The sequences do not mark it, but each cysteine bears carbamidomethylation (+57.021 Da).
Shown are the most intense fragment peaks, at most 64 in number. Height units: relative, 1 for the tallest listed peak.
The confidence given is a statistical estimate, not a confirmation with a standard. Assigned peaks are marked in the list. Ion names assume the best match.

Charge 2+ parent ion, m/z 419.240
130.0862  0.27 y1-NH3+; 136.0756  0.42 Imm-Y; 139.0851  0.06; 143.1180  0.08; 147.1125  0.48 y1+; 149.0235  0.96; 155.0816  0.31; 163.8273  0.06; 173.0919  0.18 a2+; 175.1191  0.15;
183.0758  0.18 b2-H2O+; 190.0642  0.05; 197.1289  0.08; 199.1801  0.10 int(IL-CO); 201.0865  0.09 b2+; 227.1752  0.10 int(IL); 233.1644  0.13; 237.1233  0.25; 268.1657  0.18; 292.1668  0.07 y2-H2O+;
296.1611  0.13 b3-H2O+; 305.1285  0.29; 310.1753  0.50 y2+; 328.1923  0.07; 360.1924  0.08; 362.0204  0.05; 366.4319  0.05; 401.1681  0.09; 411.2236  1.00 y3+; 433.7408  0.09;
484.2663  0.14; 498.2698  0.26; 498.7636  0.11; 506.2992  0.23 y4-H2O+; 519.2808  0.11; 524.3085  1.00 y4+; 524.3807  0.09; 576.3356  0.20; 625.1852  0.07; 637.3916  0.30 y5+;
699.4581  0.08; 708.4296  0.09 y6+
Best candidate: EAILTYK [99%]
Mods: none; Molecular formula: C39H64N8O12; Explained intensity: 56%; Bond coverage: 6 of 6; From protein: Carboxypeptidase A6 (Cpa6, Q5U901); Protein positions: 213-219

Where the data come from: This one is from Mus musculus. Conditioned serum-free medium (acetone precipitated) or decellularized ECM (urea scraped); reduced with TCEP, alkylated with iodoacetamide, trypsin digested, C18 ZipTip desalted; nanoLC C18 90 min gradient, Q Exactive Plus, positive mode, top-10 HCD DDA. Protease: trypsin. The fragments were produced by HCD.